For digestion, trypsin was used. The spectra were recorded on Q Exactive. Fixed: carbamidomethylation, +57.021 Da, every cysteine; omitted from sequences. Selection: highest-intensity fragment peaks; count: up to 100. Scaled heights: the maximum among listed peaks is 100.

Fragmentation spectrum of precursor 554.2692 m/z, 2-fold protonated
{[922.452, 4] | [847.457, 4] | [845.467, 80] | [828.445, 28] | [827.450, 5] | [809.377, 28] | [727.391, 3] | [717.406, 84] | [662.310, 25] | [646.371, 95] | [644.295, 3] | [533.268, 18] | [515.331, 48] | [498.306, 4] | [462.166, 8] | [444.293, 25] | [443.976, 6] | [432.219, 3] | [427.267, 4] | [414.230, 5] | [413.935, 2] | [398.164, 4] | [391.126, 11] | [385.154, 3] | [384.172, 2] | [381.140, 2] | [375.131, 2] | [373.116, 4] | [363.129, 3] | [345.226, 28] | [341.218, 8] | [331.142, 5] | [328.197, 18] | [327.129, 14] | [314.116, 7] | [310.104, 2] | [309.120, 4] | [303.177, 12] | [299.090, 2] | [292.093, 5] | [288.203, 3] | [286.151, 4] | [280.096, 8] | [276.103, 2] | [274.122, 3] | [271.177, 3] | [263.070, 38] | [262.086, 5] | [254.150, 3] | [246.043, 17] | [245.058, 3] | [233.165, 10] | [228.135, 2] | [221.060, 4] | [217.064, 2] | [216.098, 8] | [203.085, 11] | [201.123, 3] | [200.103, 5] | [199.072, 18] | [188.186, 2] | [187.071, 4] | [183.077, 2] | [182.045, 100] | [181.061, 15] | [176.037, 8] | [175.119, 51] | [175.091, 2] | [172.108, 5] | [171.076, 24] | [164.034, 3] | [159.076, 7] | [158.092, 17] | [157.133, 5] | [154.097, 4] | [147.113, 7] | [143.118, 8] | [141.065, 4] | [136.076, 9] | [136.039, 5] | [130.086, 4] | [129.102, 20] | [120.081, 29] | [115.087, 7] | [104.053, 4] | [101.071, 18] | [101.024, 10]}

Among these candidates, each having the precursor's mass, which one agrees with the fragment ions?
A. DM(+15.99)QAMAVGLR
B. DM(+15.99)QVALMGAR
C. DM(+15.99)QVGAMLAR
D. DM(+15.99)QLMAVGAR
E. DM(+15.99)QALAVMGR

Selected: A, DM(+15.99)QAMAVGLR. Matching b and y ions: 11 for A, 6 for B, 5 for C, 6 for D and 7 for E.

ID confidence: 99%
Peak labels: {"646.371": "y6", "717.406": "y7", "845.467": "y8", "175.119": "y1", "515.331": "y5", "263.070": "b2", "828.445": "y8-NH3", "345.226": "y3", "444.293": "y4", "328.197": "y3-NH3", "199.072": "b2-CH4SO", "101.071": "imm. Q", "158.092": "y1-NH3", "327.129": "b3-CH4SO", "391.126": "b3", "203.085": "AM internal", "462.166": "b4", "341.218": "AVGL internal", "331.142": "QAM internal", "200.103": "QA internal", "172.108": "QA-CO internal", "498.306": "y5-NH3", "373.116": "b3-H2O", "427.267": "y4-NH3", "104.053": "imm. M", "288.203": "y2", "274.122": "AMA internal", "363.129": "a3", "271.177": "y2-NH3", "245.058": "b2-H2O", "276.103": "M(+15.99)Q internal", "175.091": "AM-CO internal", "228.135": "AVG internal"}
Likely co-fragmented peptide: ADLFETEQR, 2+, precursor 554.77. Ions: b2 187.071, y2 303.177, y3 432.219, y4 533.268, y5 662.310, y6 809.377